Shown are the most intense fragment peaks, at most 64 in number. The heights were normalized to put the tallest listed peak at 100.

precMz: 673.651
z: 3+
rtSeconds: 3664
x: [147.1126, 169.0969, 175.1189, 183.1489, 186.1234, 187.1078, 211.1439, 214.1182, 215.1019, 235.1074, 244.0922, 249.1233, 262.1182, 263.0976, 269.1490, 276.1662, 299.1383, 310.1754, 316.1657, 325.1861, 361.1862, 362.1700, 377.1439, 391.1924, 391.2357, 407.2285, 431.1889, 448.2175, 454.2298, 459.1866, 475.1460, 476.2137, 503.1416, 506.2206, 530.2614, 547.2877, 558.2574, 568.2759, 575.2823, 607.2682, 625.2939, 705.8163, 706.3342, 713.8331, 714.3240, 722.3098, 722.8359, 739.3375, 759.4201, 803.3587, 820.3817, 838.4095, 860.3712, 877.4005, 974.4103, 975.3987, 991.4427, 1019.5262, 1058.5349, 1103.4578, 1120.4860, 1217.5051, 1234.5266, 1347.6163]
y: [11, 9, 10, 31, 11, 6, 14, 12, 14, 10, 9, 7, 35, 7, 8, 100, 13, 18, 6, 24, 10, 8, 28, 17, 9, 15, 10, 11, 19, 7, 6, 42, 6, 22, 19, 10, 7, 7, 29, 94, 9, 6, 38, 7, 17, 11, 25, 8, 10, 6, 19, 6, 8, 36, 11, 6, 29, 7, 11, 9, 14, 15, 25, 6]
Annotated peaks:
175.1189 y1
276.1662 y2
391.1924 y3
506.2206 y4
607.2682 y5
706.3342 y6
820.3817 y7
877.4005 y8
991.4427 y9
1120.4860 y10
1234.5266 y11
1347.6163 y12
722.8359 y13^2
215.1019 b2
362.1700 b3
476.2137 b4
575.2823 b5
803.3587 y7-NH3
860.3712 y8-NH3
974.4103 y9-NH3
1103.4578 y10-NH3
1217.5051 y11-NH3
713.8331 y13-H2O^2
714.3240 y13-NH3^2
459.1866 b4-NH3
558.2574 b5-NH3
187.1078 a2
448.2175 a4
547.2877 a5
183.1489 int(PL-CO)
186.1234 int(NV-CO)
211.1439 int(PL)
214.1182 int(NV)
244.0922 int(NE)
262.1182 int(FN)
325.1861 int(PLN)
361.1862 int(FNV)
377.1439 int(DFN)
454.2298 int(PLNE)
568.2759 int(PLNEN)
625.2939 int(PLNENG)
Ranking:
- VDFNVPLNENGNVTDDTR [0.99]
PTMs: none
Molecular formula: C84H131N25O33
Calculated mass: 2017.9341 Da
Share of listed intensity explained: 79%
Backbone bonds with an ion: 16 of 17
Source protein: Phosphoglycerate kinase (pgk, D8DY78)
Location: 17-34
Neutral mass: 2017.931 Da
Residues whose order the peaks leave open: V1-D2

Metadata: Species: Segatella baroniae B14. The sample: strain: B14; material: cells; medium: M2-B. The enzyme used for digestion was trypsin. MS instrument: Q Exactive HF | fragmentation: HCD.